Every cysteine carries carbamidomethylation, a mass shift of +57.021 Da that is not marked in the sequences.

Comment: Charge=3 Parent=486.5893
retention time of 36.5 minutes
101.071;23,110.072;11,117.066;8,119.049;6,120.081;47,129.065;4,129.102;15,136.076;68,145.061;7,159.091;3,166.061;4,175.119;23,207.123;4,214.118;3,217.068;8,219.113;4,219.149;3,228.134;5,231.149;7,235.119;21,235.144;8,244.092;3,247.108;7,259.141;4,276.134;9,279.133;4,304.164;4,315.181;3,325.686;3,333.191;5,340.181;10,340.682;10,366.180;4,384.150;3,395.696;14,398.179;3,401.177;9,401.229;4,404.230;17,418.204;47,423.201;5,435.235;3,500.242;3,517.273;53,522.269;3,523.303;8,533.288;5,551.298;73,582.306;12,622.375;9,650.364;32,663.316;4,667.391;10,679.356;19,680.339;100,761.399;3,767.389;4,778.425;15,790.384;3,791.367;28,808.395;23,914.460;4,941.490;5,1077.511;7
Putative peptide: KGFAFVQYVNER
Confidence: 0.99
PTMs: none | Formula: C68H100N18O18 | Theoretical neutral mass: 1456.7463 Da | Protein: Heterogeneous nuclear ribonucleoproteins C1/C2 (HNRNPC, P07910) | Precursor neutral mass: 1456.746 Da | Termini: one end was not made by the enzyme
Peak annotations: 101.07 immonium Q, 120.08 immonium F, 136.08 immonium Y, 175.12 y1, 214.12 int. VN, 219.11 int. FA, 228.13 int. VQ, 244.09 int. NE, 259.14 y4^2, 276.13 int. GFA, 304.16 y2, 315.18 b3-H2O, 325.69 b6^2, 333.19 b3, 366.18 int. FAF, 395.70 y6-H2O^2, 401.18 y3-NH3, 404.23 b4, 418.20 y3, 423.20 int. GFAF, 500.24 y4-NH3, 517.27 y4, 523.30 a5, 533.29 b5-H2O, 551.30 b5, 622.38 a6, 650.36 b6, 663.32 y5-NH3, 680.34 y5, 761.40 b7-NH3, 778.43 b7, 790.38 y6-H2O, 791.37 y6-NH3, 808.40 y6, 941.49 b8

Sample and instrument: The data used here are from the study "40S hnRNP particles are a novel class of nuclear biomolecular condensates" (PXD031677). The sample is from Homo sapiens. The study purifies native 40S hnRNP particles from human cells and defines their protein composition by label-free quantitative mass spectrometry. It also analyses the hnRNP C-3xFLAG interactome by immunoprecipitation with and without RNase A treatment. Proteolysis was carried out with trypsin.